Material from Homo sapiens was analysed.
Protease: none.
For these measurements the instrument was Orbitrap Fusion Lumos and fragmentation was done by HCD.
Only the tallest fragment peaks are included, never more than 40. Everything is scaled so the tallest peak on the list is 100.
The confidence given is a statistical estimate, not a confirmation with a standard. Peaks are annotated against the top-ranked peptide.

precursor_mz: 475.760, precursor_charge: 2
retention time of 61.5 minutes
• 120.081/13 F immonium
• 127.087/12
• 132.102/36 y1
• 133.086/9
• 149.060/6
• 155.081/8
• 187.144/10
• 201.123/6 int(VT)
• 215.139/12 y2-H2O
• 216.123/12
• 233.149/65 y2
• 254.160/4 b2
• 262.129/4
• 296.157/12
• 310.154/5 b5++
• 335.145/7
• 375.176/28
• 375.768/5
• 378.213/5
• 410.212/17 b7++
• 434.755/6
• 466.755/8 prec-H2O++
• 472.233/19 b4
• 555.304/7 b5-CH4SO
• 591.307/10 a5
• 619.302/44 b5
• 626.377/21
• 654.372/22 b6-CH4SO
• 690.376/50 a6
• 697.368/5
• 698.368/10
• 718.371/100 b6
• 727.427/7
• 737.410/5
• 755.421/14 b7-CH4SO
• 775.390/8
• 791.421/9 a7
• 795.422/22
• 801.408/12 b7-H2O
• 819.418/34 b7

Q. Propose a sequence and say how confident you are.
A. RPM(+15.99)AFVTL - confident

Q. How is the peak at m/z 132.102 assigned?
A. The annotation at m/z 132.102 is y1, which stands for the last residue (L), charge 1+.

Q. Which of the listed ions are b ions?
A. b2, b4, b5, b6 and b7.

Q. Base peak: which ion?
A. The identity of the m/z 718.371 peak is b6: the first 6 residues (RPMAFV), charge 1+.

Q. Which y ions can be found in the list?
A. y1 and y2.